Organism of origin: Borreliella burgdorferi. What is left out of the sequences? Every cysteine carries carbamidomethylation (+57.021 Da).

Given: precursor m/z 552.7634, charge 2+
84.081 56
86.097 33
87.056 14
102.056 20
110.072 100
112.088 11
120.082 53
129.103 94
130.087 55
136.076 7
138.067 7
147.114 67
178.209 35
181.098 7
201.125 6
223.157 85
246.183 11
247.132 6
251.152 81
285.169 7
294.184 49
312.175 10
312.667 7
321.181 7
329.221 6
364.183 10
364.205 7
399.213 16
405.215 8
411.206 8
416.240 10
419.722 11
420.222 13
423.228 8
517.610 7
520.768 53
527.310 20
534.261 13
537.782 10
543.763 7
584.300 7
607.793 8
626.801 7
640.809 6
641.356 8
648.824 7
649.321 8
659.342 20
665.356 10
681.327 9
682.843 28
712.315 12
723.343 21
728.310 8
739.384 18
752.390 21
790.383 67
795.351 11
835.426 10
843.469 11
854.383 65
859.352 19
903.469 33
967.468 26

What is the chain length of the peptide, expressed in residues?
Residue count: 10.

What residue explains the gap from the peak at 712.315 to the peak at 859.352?
The residue mass of methionine (M) with oxidation is 147.035, which matches the gap of 147.037.

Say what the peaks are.
y1 +K 147.114
y2 +V 246.183
y7 723.343
y8 +M 854.383
y9 +L 967.468
b2 +HL 251.152
b7 712.315
b8 +M(+15.99) 859.352
y1-H2O 129.103
y1-NH3 130.087
y3-CH4SO 329.221
y7-CH4SO 659.342
y8-CH4SO 790.383
y9-CH4SO 903.469
b3-H2O 364.183
b8-CH4SO 795.351
a2 223.157
parent-CH4SO^2 520.768
parent-H2O^2 543.763
immonium K-NH3 84.081
immonium L/I 86.097
immonium E 102.056
immonium H 110.072

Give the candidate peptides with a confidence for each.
{"HLMSGEGM(+15.99)VK": "98%"}

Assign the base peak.
You are looking at immonium H at m/z 110.072, which corresponds to the immonium ion of histidine.